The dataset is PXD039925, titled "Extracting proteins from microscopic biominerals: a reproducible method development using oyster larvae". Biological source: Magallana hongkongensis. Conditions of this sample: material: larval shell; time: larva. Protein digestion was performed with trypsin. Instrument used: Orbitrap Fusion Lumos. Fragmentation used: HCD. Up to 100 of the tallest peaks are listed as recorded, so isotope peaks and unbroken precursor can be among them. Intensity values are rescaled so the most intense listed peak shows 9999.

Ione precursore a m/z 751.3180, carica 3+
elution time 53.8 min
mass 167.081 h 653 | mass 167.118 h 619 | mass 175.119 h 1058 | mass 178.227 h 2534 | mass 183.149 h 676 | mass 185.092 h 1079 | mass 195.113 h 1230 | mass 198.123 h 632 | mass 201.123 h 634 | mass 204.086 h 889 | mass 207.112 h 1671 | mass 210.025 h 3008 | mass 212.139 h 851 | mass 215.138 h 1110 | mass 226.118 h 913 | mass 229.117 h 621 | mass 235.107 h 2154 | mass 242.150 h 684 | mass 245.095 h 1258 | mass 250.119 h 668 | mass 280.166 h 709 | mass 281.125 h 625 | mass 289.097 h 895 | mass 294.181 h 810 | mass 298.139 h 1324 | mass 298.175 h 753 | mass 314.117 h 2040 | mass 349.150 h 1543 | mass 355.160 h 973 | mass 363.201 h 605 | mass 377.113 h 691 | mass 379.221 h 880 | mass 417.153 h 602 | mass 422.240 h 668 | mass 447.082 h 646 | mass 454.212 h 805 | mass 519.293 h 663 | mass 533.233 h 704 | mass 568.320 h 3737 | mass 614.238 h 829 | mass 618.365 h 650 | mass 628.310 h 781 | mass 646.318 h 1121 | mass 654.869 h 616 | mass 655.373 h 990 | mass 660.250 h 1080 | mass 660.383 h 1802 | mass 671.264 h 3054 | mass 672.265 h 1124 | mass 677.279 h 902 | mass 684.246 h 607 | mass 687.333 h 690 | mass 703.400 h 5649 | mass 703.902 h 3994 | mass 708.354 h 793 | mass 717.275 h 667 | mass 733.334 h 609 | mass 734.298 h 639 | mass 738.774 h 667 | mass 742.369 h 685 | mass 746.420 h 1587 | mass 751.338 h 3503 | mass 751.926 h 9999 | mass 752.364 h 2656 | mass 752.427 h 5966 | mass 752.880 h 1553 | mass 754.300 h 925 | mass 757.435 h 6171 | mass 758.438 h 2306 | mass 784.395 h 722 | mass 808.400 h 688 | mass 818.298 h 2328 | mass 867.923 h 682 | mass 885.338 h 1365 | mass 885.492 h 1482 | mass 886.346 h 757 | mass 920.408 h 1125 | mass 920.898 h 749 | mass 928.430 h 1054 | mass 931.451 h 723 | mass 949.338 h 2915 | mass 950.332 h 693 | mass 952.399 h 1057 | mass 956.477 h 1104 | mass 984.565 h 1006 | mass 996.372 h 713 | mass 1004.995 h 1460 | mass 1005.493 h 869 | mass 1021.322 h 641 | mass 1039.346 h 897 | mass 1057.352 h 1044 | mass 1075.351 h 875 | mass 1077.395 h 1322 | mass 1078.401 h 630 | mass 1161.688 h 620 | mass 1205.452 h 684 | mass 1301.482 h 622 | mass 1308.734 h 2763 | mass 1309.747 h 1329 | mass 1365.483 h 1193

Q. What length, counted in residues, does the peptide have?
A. It contains 18 residues.

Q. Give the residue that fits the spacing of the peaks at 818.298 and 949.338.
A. Spacing 131.040 -> methionine (M), residue mass 131.040.

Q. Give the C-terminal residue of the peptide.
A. Lysine, i.e. K.

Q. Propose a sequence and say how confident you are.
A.
  YANPSLLQC(+57.02)QQMM(+15.99)GC(+57.02)C(+57.02)FK, very high, 98%

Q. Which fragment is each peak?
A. y2 at 294.181, y3 at 454.212, y4 at 614.238, y5 at 671.264, y6 at 818.298, y7 at 949.338, y8 at 1077.395, y9 at 1205.452, y10 at 1365.483, y15²⁺ at 952.399, b2 at 235.107, b3 at 349.150, b5 at 533.233, b6 at 646.318, y6-CH4SO at 754.300, y7-CH4SO at 885.338, y10-CH4SO at 1301.482, y15-CH4SO²⁺ at 920.408, b6-H2O at 628.310, b7-NH3 at 742.369, a2 at 207.112, internal-PSL-H2O at 280.166, internal-PSL at 298.175, internal-QC(+57.02)Q at 417.153, y5+i at 672.265, y7-CH4SO+i at 886.346, y8+i at 1078.401

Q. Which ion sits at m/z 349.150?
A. Ion b3 is the peak at m/z 349.150: the first 3 residues (YAN), charge 1+.